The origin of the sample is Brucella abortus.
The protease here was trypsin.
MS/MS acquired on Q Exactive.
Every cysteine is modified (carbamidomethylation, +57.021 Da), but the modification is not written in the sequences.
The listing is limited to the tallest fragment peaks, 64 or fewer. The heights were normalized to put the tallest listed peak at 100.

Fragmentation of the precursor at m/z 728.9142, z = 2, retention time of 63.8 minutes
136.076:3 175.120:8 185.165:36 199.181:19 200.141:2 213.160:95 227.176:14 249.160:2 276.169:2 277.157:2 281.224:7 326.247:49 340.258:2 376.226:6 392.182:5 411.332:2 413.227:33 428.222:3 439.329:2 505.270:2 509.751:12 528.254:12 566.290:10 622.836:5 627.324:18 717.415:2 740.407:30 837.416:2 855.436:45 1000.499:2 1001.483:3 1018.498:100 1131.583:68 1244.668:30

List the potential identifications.
VLIIYDIVDHTR (confident)

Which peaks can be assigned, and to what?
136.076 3 imm(Y)
175.120 8 y(1)
185.165 36 a(2)
199.181 19 internal LI-CO
200.141 2 none
213.160 95 b(2)
227.176 14 internal LI
249.160 2 internal IY-CO
276.169 2 y(2)
277.157 2 internal IY
281.224 7 none
326.247 49 b(3)
340.258 2 internal LII
376.226 6 none
392.182 5 internal IYD
411.332 2 a(4)
413.227 33 y(3)
428.222 3 y(7)^2
439.329 2 b(4)
505.270 2 internal IIYD
509.751 12 y(8)^2
528.254 12 y(4)
566.290 10 y(9)^2
622.836 5 y(10)^2
627.324 18 y(5)
717.415 2 b(6)
740.407 30 y(6)
837.416 2 y(7)-H2O
855.436 45 y(7)
1000.499 2 none
1001.483 3 none
1018.498 100 y(8)
1131.583 68 y(9)
1244.668 30 y(10)

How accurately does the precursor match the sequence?
Expected m/z 728.9116; deviation +3.6 ppm.